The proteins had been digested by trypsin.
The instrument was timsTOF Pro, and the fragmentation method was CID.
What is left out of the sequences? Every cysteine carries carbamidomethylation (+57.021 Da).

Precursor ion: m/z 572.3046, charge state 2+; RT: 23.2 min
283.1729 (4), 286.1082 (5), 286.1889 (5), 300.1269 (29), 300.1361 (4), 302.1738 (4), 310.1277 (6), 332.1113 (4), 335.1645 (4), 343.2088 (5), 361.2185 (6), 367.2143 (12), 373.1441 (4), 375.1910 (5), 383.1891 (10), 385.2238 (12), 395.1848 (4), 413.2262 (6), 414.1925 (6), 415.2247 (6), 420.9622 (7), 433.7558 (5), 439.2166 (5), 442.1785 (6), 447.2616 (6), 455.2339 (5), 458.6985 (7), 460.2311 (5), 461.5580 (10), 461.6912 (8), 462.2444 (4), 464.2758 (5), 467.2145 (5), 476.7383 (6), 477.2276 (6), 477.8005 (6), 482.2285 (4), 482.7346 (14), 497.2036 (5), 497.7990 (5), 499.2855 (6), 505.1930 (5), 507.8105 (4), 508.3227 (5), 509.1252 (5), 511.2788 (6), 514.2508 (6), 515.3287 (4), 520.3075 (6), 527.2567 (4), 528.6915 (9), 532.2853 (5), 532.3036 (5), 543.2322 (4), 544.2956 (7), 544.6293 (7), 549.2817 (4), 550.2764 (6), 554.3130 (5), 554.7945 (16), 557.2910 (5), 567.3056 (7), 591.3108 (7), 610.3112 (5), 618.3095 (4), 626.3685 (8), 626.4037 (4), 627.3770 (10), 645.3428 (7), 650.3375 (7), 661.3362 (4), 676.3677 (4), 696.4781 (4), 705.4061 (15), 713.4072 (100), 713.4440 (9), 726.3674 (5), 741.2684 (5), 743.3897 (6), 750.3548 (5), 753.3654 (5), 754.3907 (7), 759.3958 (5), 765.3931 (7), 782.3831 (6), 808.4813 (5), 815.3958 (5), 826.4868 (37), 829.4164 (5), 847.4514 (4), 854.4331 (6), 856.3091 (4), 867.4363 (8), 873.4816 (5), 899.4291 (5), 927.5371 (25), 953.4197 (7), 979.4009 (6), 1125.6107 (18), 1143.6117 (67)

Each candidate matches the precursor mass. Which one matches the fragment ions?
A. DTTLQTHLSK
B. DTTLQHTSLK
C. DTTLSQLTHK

C
The matched b and y ions number 3 for A, 3 for B and 6 for C.

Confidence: 99%
Matched peaks: y6 (713.4072), p (1143.6117), y7 (826.4868), y8 (927.5371), y3 (385.2238), y3-H2O (367.2143), y5 (626.3685), b7 (759.3958), y8^2 (464.2758), y7-H2O (808.4813), int TLS (302.1738)